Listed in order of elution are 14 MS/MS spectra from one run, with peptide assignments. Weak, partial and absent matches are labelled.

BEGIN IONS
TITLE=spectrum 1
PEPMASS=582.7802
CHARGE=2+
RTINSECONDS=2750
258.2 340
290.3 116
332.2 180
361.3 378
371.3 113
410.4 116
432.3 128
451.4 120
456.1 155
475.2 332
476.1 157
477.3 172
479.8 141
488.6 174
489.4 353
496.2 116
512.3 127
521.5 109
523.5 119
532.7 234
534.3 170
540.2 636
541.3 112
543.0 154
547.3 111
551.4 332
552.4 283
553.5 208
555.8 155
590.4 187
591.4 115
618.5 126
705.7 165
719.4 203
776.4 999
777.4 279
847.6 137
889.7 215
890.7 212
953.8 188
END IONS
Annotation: 290.3 y2+ | 361.3 y3+ | 489.4 y4+ | 590.4 y5+ | 719.4 y6+ | 776.4 y7+ | 889.7 y8+ | 258.2 b3-H2O+ | 371.3 b4-H2O+ | 777.4 y7+ isotope
Suggested sequence: STSLGETQADR
Confidence in the match: confident, 98%
PTMs: none
Chemical formula: C45H77N15O21
Monoisotopic mass: 1163.5418 Da

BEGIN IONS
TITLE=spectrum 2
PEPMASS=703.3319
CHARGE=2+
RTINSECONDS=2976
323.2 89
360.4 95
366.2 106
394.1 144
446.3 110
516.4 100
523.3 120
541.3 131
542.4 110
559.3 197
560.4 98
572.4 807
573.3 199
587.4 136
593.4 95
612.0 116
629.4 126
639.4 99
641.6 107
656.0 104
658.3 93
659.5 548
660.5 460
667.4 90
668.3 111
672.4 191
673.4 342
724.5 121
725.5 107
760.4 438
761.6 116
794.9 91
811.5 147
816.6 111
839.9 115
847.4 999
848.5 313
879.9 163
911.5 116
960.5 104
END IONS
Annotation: 360.4 y3+ | 572.4 y5+ | 673.4 y6+ | 760.4 y7+ | 847.4 y8+ | 960.5 y9+ | 446.3 b4+ | 559.3 b5+ | 541.3 b5-H2O+ | 629.4 b6-NH3+ | 560.4 b5+ isotope | 573.3 y5+ isotope | 761.6 y7+ isotope | 848.5 y8+ isotope
Suggested sequence: TTENLSSTPDGQR
Confidence in the match: confident, 98%
PTMs: none
Chemical formula: C55H92N18O25
Monoisotopic mass: 1404.6481 Da

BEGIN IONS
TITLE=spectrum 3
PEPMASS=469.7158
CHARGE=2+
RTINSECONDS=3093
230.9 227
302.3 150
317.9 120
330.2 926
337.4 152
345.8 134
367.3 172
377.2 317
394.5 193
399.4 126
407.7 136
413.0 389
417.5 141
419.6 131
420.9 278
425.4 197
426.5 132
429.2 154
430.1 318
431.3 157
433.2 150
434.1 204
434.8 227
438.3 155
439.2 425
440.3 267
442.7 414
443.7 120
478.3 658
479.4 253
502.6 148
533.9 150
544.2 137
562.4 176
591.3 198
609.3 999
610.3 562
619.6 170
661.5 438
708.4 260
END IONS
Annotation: 377.2 y3+ | 478.3 y4+ | 609.3 y5+ | 708.4 y6+ | 330.2 b3+ | 562.4 b5+ | 591.3 y5-H2O+ | 544.2 b5-H2O+ | 433.2 a4+ | 479.4 y4+ isotope
Suggested sequence: DDVMTTTR
Confidence in the match: leaning, 75%

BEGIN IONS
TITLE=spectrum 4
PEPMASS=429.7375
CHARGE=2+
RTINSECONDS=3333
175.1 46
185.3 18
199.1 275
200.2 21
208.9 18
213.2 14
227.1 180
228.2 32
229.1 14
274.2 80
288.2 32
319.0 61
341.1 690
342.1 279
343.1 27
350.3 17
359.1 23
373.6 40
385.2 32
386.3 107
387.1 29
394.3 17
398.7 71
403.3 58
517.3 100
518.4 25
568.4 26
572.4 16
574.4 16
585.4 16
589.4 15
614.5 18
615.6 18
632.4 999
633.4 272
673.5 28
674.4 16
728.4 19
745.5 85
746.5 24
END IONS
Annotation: 175.1 y1+ | 274.2 y2+ | 403.3 y3+ | 517.3 y4+ | 632.4 y5+ | 745.5 y6+ | 227.1 b2+ | 385.2 y3-H2O+ | 386.3 y3-NH3+ | 568.4 b5-NH3+ | 199.1 a2+ | 387.1 y3-NH3+ isotope | 518.4 y4+ isotope | 633.4 y5+ isotope | 746.5 y6+ isotope
Suggested sequence: LLDNEVR
Confidence in the match: fairly confident, 95%
PTMs: none
Chemical formula: C36H63N11O13
Monoisotopic mass: 857.4607 Da

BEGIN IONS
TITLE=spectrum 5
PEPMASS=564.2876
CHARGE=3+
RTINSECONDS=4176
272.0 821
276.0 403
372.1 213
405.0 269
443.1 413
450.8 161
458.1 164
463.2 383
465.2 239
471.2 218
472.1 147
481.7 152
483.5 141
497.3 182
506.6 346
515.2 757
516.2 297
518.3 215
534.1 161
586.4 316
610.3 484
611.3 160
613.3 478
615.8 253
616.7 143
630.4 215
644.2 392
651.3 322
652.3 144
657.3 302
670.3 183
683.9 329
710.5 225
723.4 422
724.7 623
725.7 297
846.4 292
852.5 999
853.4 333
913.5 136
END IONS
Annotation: 272.0 y2+ | 644.2 y5+ | 846.4 y7+ | 481.7 y8++ | 615.8 y10++ | 651.3 y11++ | 724.7 y12++ | 710.5 b12++ | 372.1 b3-H2O+ | 443.1 b4-H2O+
Suggested sequence: EIFALRDTTQEDPR
Confidence in the match: fairly confident, 85%
PTMs: none
Chemical formula: C72H115N21O26
Monoisotopic mass: 1689.8322 Da

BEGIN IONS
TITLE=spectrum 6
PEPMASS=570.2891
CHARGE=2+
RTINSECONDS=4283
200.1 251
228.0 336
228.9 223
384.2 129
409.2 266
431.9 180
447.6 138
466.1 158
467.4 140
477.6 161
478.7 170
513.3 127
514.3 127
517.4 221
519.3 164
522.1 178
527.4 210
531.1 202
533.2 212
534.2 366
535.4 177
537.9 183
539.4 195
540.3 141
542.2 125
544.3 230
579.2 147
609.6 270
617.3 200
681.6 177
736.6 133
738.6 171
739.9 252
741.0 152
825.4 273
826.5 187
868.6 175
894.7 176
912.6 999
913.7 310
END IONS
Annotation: 409.2 y3+ | 522.1 y4+ | 825.4 y7+ | 912.6 y8+ | 228.0 b2+ | 531.1 b5+ | 384.2 b4-H2O+ | 200.1 a2+ | 513.3 y9++ or b5-H2O+ | 826.5 y7+ isotope | 913.7 y8+ isotope
Suggested sequence: NLSSESIFSR
Confidence in the match: confident, 98%
PTMs: none
Chemical formula: C48H78N14O18
Monoisotopic mass: 1138.5619 Da

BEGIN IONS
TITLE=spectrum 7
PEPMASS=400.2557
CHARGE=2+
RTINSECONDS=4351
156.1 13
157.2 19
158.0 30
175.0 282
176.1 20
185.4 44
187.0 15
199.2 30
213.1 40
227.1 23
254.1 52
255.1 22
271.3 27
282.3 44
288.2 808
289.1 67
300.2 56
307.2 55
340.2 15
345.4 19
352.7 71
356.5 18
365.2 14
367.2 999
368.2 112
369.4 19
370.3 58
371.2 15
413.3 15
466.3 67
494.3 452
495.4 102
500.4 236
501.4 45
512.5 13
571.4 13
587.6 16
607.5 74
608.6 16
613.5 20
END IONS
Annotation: 175.0 y1+ | 288.2 y2+ | 500.4 y4+ | 613.5 y5+ | 300.2 b3+ | 370.3 y3-NH3+ | 282.3 b3-H2O+ | 494.3 b5-H2O+ | 607.5 b6-H2O+ | 371.2 y3-NH3+ isotope | 495.4 b5-H2O+ isotope | 501.4 y4+ isotope | 608.6 b6-H2O+ isotope
Suggested sequence: EGLIVLR
Confidence in the match: tentative, 40%
Also possible: EGIIVIR - tentative, 40%

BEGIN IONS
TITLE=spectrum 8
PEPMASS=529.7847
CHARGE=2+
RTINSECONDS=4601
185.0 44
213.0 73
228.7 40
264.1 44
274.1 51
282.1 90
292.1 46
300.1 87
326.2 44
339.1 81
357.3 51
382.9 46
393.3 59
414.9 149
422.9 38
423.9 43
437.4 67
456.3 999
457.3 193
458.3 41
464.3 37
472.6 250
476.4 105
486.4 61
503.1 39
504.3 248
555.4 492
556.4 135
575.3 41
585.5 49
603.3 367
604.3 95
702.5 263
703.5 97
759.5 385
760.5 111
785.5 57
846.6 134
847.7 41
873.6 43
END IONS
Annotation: 456.3 y4+ | 555.4 y5+ | 702.5 y6+ | 759.5 y7+ | 846.6 y8+ | 423.9 y8++ | 472.6 y9++ | 300.1 b3+ | 357.3 b4+ | 504.3 b5+ | 603.3 b6+ | 414.9 y8-H2O++ | 282.1 b3-H2O+ | 339.1 b4-H2O+ | 486.4 b5-H2O+ | 585.5 b6-H2O+ | 575.3 a6+ | 785.5 a8+ | 457.3 y4+ isotope | 556.4 y5+ isotope | 604.3 b6+ isotope | 703.5 y6+ isotope | 760.5 y7+ isotope | 847.7 y8+ isotope
Suggested sequence: DPSGFVPIAR
Confidence in the match: fairly confident, 95%
PTMs: none
Chemical formula: C48H75N13O14
Monoisotopic mass: 1057.5556 Da

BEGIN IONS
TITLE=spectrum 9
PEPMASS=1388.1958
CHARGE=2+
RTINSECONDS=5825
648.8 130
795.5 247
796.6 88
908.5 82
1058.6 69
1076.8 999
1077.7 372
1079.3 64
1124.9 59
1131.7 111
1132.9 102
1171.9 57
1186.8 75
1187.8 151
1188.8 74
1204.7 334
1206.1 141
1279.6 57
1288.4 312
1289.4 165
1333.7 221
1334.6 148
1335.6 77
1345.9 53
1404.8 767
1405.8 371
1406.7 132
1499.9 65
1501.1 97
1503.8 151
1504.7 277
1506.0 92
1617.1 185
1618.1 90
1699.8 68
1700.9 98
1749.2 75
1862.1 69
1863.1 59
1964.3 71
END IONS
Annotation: 908.5 y8+ | 1076.8 y10+ | 1204.7 y11+ | 1333.7 y12+ | 1404.8 y13+ | 1503.8 y14+ | 1617.1 y15+ | 1862.1 y17+ | 1288.4 y24++ | 1699.8 b16+ | 1058.6 y10-H2O+ | 1186.8 y11-H2O+ | 1187.8 y11-NH3+ | 1964.3 b19-NH3+ | 795.5 y7+ or b8-H2O+ | 1131.7 a11+ or y21++ | 1077.7 y10+ isotope | 1188.8 y11-NH3+ isotope | 1334.6 y12+ isotope | 1405.8 y13+ isotope | 1618.1 y15+ isotope | 1863.1 y17+ isotope
Suggested sequence: SLPTDPTTTNMLVAEQPAIFTGSEVR
Confidence in the match: confident, 99%
PTMs: none
Chemical formula: C120H195N31O42S
Monoisotopic mass: 2774.3797 Da

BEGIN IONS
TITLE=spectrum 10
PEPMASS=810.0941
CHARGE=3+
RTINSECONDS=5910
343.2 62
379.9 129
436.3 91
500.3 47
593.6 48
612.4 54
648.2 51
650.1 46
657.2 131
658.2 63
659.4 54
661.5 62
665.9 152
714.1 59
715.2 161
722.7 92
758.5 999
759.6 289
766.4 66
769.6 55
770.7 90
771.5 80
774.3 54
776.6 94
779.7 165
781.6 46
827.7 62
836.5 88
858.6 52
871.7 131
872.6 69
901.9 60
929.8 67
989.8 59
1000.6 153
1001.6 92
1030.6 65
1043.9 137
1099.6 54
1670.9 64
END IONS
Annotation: -
Suggested sequence: no peptide assigned

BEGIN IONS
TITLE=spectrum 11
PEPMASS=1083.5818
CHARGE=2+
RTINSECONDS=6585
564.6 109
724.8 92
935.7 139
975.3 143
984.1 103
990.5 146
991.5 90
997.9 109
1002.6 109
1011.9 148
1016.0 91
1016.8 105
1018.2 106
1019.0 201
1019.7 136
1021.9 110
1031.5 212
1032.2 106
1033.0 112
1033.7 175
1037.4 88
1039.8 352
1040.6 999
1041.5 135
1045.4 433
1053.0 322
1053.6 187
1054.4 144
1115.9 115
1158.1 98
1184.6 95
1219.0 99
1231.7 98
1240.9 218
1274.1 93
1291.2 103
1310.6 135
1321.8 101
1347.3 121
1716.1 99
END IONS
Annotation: -
Suggested sequence: no reliable match

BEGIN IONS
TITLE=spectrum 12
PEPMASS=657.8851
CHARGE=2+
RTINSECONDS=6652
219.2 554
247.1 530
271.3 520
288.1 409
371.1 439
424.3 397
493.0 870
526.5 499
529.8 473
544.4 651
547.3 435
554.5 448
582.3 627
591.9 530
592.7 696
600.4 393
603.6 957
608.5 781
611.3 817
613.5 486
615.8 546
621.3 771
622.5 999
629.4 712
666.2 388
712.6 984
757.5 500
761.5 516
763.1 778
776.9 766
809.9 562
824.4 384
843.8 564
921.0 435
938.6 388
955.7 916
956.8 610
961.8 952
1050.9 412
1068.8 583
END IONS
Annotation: -
Suggested sequence: unassigned

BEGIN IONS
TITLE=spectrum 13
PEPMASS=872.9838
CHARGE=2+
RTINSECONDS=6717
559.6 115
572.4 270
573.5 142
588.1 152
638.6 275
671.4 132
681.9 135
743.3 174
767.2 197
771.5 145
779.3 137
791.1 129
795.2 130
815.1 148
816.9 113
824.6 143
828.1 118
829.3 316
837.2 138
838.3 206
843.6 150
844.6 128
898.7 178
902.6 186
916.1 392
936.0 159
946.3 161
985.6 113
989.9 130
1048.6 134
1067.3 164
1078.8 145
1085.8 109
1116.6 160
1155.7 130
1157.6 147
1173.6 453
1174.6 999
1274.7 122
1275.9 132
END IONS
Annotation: 902.6 y8+ | 1173.6 y11+ | 1274.7 y12+ | 572.4 b5+ | 843.6 b8+ | 1174.6 b11+ | 1155.7 y11-H2O+ | 1157.6 b11-NH3+
Suggested sequence: (pyro)-QLVFTPSSPSFTPLLK
Confidence in the match: tentative, 50%

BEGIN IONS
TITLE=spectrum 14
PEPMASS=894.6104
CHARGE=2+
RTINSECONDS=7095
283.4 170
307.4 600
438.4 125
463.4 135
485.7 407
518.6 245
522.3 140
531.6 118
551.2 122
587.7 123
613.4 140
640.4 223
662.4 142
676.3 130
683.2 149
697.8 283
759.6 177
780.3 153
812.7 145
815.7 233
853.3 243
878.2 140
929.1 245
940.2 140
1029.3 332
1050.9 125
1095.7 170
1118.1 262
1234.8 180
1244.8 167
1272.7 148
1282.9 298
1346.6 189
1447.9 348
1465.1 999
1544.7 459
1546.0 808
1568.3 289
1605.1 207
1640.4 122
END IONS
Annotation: -
Suggested sequence: not identified

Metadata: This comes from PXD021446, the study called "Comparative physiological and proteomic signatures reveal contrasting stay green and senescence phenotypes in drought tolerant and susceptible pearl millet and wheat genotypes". The study's record names Triticum aestivum and [Pennisetum] glaucum subsp. monodii. SDS/phenol protein extraction, SDS-PAGE pre-fractionation, in-gel trypsin digestion; 1 µg peptides on EASY-Spray C18 50 cm column, 90 min gradient, nESI-MS/MS on LTQ Orbitrap Elite, top-20 CID data-dependent acquisition; NSAF label-free quantification. Digest: trypsin. Fragment spectra were generated by CID and measured on LTQ Orbitrap Elite. MS2 resolution: low (0.5 m/z tolerance).